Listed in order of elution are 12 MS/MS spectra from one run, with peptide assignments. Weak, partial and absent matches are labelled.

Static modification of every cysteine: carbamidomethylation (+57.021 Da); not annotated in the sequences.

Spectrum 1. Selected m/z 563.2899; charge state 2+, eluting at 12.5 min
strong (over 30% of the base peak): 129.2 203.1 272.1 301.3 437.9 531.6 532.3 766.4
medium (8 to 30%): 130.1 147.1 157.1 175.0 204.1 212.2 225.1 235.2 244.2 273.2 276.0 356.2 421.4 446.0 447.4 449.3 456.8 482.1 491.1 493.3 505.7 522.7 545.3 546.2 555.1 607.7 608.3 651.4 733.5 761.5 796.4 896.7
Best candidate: no reliable match

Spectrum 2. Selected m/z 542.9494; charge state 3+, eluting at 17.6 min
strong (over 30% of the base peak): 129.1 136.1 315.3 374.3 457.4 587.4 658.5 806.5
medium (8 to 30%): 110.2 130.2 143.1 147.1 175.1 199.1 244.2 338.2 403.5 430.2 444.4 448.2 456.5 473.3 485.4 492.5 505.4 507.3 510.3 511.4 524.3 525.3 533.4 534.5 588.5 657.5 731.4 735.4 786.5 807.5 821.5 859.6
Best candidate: no peptide assigned

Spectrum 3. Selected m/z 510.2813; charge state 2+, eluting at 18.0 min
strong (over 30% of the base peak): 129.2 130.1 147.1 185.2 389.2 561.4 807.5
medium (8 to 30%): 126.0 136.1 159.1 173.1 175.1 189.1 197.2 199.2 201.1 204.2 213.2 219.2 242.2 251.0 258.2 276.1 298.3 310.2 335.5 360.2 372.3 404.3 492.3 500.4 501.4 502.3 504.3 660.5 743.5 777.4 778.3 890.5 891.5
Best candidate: KVGQAM[Oxidation]IEK
Posterior probability: 0.90
Not ruled out: KIDCILEK at M+1 - 0.05
Molecular formula: C43H78N12O14S; Monoisotopic mass: 1018.5481 Da; Protein: Diaminopimelate decarboxylase (lysA, Q8K9C4)
Explained peaks (top candidate): 129.2 -> y1-H2O, 147.1 -> y1, 258.2 -> y2-H2O, 276.1 -> y2, 372.3 -> y3-NH3, 389.2 -> y3, 501.4 -> precursor-H2O^2

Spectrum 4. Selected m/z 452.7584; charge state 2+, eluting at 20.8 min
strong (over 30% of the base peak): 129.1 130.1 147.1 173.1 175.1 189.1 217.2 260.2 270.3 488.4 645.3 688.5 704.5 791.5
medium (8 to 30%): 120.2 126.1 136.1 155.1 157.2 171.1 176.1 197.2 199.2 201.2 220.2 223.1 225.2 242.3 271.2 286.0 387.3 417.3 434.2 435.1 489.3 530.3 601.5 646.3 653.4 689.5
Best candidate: SESITVIR
Posterior probability: 0.95
Molecular formula: C38H69N11O14; Monoisotopic mass: 903.5025 Da; Protein: UPF0162 protein BU173 (BU173, P57270)
Explained peaks: 157.2 -> y1-H2O, 175.1 -> y1, 189.1 -> a2, 199.2 -> b2-H2O, 217.2 -> b2, 270.3 -> y2-H2O, 286.0 -> b3-H2O, 387.3 -> y3, 417.3 -> b4, 488.4 -> y4, 489.3 -> y4 M+1, 601.5 -> y5, 688.5 -> y6, 689.5 -> y6 M+1

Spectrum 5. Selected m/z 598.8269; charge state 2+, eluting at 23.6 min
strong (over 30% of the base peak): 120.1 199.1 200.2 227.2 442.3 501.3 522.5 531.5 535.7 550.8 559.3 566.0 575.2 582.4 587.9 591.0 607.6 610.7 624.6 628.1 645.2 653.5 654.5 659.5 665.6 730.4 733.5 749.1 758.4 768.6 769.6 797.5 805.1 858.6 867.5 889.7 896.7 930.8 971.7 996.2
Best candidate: unknown

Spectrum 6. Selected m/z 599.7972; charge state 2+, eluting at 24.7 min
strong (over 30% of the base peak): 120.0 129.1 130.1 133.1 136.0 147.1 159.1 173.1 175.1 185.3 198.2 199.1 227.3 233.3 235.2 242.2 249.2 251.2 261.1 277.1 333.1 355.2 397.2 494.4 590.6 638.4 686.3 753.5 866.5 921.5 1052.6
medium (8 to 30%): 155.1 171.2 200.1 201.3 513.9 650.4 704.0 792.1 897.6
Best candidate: no confident match

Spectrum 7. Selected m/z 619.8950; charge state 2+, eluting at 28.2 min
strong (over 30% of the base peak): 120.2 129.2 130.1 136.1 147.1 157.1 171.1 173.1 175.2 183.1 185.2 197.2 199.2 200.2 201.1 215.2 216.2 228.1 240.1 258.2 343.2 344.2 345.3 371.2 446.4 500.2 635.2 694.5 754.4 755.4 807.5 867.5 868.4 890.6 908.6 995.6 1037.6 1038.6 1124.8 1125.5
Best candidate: IVQTLSILPVR
Posterior probability: 0.25
Not ruled out: something unlisted - 0.75
Explained peaks: 157.1 -> y1-H2O, 175.2 -> y1, 185.2 -> a2, 371.2 -> y3, 1125.5 -> y10

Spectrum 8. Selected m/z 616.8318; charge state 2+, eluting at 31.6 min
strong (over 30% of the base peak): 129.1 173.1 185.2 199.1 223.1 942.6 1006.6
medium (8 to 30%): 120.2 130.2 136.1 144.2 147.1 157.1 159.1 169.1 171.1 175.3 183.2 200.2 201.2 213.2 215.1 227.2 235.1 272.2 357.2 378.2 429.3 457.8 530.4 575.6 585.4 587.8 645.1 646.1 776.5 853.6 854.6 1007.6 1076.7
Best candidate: unidentified

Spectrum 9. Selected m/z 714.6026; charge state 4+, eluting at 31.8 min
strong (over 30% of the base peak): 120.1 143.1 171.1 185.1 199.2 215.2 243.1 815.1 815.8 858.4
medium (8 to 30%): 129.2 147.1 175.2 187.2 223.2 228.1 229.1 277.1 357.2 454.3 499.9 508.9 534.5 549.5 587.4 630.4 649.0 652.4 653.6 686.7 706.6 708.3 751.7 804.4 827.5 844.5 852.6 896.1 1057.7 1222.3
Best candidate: AVIESENSAERDQLLENLQEGM[Oxidation]HVK
Posterior probability: 0.90
Molecular formula: C118H195N35O45S; Monoisotopic mass: 2854.3767 Da; Protein: Small ribosomal subunit protein bS1 (rpsA, P57395)
Explained peaks: 129.2 -> y1-H2O, 143.1 -> a2, 147.1 -> y1, 171.1 -> b2, 228.1 -> y2-H2O, 587.4 -> y5, 652.4 -> y16^3, 706.6 -> b13-H2O^2, 815.1 -> y21^3, 827.5 -> y7-NH3, 844.5 -> y7, 858.4 -> y22^3, 896.1 -> y23^3, 1222.3 -> y21^2

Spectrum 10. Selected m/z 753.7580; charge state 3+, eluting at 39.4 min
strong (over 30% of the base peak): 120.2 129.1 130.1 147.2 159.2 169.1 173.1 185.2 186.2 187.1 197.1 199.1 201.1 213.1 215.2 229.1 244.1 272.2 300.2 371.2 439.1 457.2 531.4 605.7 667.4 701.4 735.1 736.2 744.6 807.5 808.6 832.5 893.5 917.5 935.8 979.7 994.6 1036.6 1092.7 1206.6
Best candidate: unassigned

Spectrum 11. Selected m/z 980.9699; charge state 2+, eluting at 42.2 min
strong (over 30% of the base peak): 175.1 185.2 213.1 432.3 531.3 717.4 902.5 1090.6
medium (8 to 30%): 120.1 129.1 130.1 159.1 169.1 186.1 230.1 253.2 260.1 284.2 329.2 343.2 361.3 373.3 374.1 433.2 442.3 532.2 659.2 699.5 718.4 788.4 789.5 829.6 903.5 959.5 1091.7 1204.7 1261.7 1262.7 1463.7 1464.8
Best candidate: none found

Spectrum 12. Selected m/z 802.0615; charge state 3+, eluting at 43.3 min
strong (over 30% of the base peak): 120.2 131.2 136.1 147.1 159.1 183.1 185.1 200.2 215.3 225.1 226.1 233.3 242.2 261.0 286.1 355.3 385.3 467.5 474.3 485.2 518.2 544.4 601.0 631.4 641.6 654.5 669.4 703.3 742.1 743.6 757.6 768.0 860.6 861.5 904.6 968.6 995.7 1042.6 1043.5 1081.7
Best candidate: unknown

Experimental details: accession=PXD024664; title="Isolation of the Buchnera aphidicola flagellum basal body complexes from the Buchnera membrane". This sample is of Buchnera aphidicola str. APS (Acyrthosiphon pisum) origin. Tests a procedure to isolate flagellum basal body complexes from the membrane of the aphid endosymbiont Buchnera aphidicola. Samples were taken at five successive purification steps (lysate, pH 10, first spin, third spin, final pellet) and analysed by proteomics to follow the enrichment of flagellum-related proteins. The sample: strain: APS (symbiont of Acyrthosiphon pisum); material: Buchnera cells isolated from pea aphids; host: Acyrthosiphon pisum line LSR1, 4th instar. Enzyme: trypsin. What were the spectra measured on? Orbitrap Fusion. The fragment scans are low resolution (about ±0.5 m/z).